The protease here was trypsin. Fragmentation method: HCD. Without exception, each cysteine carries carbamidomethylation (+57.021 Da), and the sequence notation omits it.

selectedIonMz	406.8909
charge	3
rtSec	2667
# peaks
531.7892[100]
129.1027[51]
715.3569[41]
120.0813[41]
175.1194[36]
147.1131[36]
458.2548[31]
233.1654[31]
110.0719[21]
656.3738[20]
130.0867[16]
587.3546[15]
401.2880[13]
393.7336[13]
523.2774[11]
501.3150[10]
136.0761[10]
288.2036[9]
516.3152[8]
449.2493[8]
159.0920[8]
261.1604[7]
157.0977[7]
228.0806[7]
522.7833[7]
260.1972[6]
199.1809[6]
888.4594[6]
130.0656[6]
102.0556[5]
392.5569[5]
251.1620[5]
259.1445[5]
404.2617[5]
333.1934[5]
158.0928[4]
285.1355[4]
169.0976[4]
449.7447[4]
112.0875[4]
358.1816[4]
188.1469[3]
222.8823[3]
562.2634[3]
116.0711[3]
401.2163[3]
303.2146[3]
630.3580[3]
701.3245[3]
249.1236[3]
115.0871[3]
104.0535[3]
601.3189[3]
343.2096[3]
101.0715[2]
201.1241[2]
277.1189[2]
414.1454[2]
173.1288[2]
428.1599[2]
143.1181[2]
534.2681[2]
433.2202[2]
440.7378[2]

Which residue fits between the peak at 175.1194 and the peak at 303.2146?
A gap of 128.0952 fits lysine (K), residue mass 128.0950.

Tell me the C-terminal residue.
Arginine, written R.

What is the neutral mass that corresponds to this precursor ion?
1217.651 Da. Working: subtract the proton mass 1.00728 from the m/z, then multiply by 3.

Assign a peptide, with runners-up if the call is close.
(carb)-LFEREPTKR, 0.99

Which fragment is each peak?
102.0556 [Imm-E], 112.0875 [Imm-R-NH3], 120.0813 [Imm-F], 129.1027 [a1+], 157.0977 [b1+], 158.0928 [y1-NH3+], 175.1194 [y1+], 249.1236 [internal FE-CO], 251.1620 [y4++], 277.1189 [internal FE], 303.2146 [y2+], 393.7336 [y6++], 401.2163 [precursor-NH3+++], 404.2617 [y3+], 433.2202 [internal FER], 449.2493 [y7-H2O++], 449.7447 [y7-NH3++], 458.2548 [y7++], 501.3150 [y4+], 522.7833 [b8++], 523.2774 [y8-NH3++], 531.7892 [y8++], 562.2634 [internal FERE], 630.3580 [y5+], 701.3245 [b5-NH3+]